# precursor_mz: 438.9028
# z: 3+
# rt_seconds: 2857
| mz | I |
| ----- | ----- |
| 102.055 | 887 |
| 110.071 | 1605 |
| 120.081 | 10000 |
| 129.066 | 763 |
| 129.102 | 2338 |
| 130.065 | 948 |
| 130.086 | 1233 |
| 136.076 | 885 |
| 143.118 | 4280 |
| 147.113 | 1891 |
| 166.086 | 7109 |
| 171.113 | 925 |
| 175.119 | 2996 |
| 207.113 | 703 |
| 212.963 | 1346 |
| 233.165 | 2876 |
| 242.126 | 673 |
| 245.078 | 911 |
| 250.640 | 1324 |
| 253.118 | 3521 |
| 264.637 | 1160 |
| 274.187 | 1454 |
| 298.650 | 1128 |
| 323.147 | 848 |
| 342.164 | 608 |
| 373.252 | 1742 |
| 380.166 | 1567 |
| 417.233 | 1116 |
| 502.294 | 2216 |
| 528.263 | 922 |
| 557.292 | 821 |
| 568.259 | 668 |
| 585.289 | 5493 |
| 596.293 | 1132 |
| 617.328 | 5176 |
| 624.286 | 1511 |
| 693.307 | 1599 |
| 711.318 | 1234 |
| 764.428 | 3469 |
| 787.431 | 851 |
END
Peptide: RGWQGLDEVVR - 99%
Mods: none; Molecular formula: C57H91N19O17; Monoisotopic mass: 1313.6840 Da; Intensity explained: 30%; Bond coverage: 7 of 10; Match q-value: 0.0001; Measured neutral mass: 1313.687 Da
Peak identities:
imm(E) 102.06
y1 175.12
b4^2+ 264.64
y2 274.19
y3 373.25
y4 502.29
b4 528.26
a5 557.29
b5-NH3 568.26
b5 585.29
y5 617.33
y7 787.43

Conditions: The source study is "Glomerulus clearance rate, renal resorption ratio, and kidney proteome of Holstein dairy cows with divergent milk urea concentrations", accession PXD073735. The sample was taken from Bos taurus. Experimental condition: strain: German Holstein; material: kidney cortex and medulla; medium: total mixed ration, 15% crude protein. The sample was digested using trypsin. Note that the instrument was Q Exactive HF.